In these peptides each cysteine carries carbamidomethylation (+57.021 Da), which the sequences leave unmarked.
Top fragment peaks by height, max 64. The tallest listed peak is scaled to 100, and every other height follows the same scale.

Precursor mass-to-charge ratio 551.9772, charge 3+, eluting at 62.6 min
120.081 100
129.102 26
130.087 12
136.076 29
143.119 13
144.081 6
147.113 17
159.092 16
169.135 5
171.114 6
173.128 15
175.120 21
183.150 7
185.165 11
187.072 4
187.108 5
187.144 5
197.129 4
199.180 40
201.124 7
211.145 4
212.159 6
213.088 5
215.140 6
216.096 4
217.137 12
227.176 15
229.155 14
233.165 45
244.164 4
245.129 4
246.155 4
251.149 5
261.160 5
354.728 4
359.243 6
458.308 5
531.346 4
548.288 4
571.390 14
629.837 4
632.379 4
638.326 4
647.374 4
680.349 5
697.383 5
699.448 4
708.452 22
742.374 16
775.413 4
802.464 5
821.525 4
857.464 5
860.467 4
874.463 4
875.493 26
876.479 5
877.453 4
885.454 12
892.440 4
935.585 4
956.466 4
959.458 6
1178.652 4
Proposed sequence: FITNGDANLHLVLAR
Estimated probability: 0.90
Modifications: none
Molecular formula: C74H120N22O21
Theoretical neutral mass: 1652.8998 Da
Precursor error: +6.0 ppm
Precursor neutral mass: 1652.910 Da
Peak identities:
120.081 100 imm F
129.102 26 n/a
130.087 12 n/a
136.076 29 n/a
143.119 13 n/a
144.081 6 n/a
147.113 17 n/a
159.092 16 n/a
169.135 5 n/a
171.114 6 n/a
173.128 15 n/a
175.120 21 y1
183.150 7 n/a
185.165 11 n/a
187.072 4 n/a
187.108 5 n/a
187.144 5 n/a
197.129 4 n/a
199.180 40 n/a
201.124 7 n/a
211.145 4 n/a
212.159 6 n/a
213.088 5 n/a
215.140 6 n/a
216.096 4 n/a
217.137 12 n/a
227.176 15 n/a
229.155 14 n/a
233.165 45 a2
244.164 4 n/a
245.129 4 n/a
246.155 4 y2
251.149 5 n/a
261.160 5 b2
354.728 4 y6^2
359.243 6 y3
458.308 5 y4
531.346 4 n/a
548.288 4 n/a
571.390 14 y5
629.837 4 n/a
632.379 4 n/a
638.326 4 n/a
647.374 4 n/a
680.349 5 n/a
697.383 5 y13^2
699.448 4 n/a
708.452 22 y6
742.374 16 n/a
775.413 4 n/a
802.464 5 n/a
821.525 4 y7
857.464 5 n/a
860.467 4 n/a
874.463 4 n/a
875.493 26 n/a
876.479 5 n/a
877.453 4 n/a
885.454 12 n/a
892.440 4 n/a
935.585 4 y8
956.466 4 n/a
959.458 6 n/a
1178.652 4 y11

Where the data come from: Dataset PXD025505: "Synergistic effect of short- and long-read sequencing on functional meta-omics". The study compares short-read, long-read and hybrid metagenomic assemblies for gene and protein prediction. For one human fecal sample from a healthy volunteer, metatranscriptomic and metaproteomic data were used to check the metagenome-based protein predictions. The single metaproteomic run is searched against the predicted protein databases. Sample details: organism: human gut metagenome; material: feces; clinical group: healthy; extract: protein fraction from sequential DNA/RNA/protein extraction, in-gel tryptic digest. The digest was prepared with trypsin. Spectra from Q Exactive HF.